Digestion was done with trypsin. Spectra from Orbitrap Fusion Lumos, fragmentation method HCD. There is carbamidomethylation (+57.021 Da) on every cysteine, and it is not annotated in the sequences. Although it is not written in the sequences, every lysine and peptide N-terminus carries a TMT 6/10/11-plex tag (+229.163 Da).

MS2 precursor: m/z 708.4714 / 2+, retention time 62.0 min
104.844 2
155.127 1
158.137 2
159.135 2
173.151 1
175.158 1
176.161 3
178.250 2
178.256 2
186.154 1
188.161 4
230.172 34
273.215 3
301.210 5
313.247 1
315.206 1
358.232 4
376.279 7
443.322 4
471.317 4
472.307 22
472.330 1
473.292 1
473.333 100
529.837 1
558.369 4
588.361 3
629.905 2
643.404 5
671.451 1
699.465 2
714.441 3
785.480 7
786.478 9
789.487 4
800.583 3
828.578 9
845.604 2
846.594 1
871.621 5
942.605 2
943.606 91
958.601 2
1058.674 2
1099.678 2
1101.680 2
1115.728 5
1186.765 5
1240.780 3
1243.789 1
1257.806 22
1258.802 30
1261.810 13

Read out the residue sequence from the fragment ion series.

Precursor (2+) at m/z 708.4714: neutral mass 1414.928 Da.

y ladder as read from the C-terminus, with water plus a proton (19.018) as the base:
y1 376.279: +357.261 = K(+229.16)
y2 473.333: +97.054 = P
y3 588.361: +115.028 = D
y ion 1115.728: +527.367 = an open gap
How far from the last y ion to MH+? 300.21 = A with the terminal +229.16

b ions in order from the N-terminus, measured from a proton (1.007):
b1 301.210: +300.203 = A with the terminal +229.16
b2 358.232: +57.022 = G
b3 471.317: +113.085 = L/I
b4 828.578: +357.261 = K(+229.16)
b5 943.606: +115.028 = D
Delta mass, final b ion to full peptide (MH+ minus water): 454.32 = possibly K(+229.16) + P (order not shown)

With a calculated mass of 1414.912 Da, AGLKDPK is the matched peptide. The mass differences alone cannot distinguish L from I.

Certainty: very likely
Peak assignments: [(376.279, "y1"), (473.333, "y2"), (588.361, "y3"), (1115.728, "y6"), (558.369, "y6^2"), (301.210, "b1"), (358.232, "b2"), (471.317, "b3"), (828.578, "b4"), (943.606, "b5"), (472.307, "b5^2"), (273.215, "a1"), (443.322, "a3"), (800.583, "a4"), (699.465, "prec-H2O^2"), (643.404, "internal-GLKD"), (230.172, "cleaved tag")]